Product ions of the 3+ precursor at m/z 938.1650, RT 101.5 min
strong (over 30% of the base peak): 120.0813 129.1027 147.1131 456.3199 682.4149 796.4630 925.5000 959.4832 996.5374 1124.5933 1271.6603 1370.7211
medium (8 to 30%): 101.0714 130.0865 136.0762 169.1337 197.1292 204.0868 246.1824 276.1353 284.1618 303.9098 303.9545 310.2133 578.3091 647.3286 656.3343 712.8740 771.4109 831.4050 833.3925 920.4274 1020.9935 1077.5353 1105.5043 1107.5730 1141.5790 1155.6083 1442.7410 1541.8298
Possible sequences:
1. KPLDFETQPVSSIVFQAENPEPLVK [99%]
Formula: C129H202N30O40; Calculated mass: 2811.4695 Da; Error: +1.3 ppm; Matched intensity: 82%; Cleavages seen: 12 of 24; Protein: Cadherin-17 (Cdh17, Q9R100); Protein's organism: Mus musculus
Interpreted peaks:
* 101.0714 = imm. Q
* 120.0813 = imm. F
* 129.1027 = y1-H2O
* 130.0865 = y1-NH3
* 147.1131 = y1
* 169.1337 = int PV-CO
* 197.1292 = int PV
* 246.1824 = y2
* 276.1353 = int FQ
* 284.1618 = int PVS
* 310.2133 = int PLV
* 456.3199 = y4
* 578.3091 = b10++
* 656.3343 = b12-H2O++
* 682.4149 = y6
* 712.8740 = b13-H2O++
* 771.4109 = b14++
* 796.4630 = y7
* 925.5000 = y8
* 959.4832 = b8
* 996.5374 = y9
* 1107.5730 = y10-NH3
* 1124.5933 = y10
* 1155.6083 = b10
* 1271.6603 = y11
* 1370.7211 = y12
* 1442.7410 = b13
* 1541.8298 = b14

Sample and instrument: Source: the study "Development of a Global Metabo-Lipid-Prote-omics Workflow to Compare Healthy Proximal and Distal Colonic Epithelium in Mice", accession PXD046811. Sampled organism(s): Mus musculus. Recorded for this sample: genotype: wild type; health: healthy. The proteins had been digested by trypsin. MS instrument: Q Exactive HF-X | fragmentation: HCD.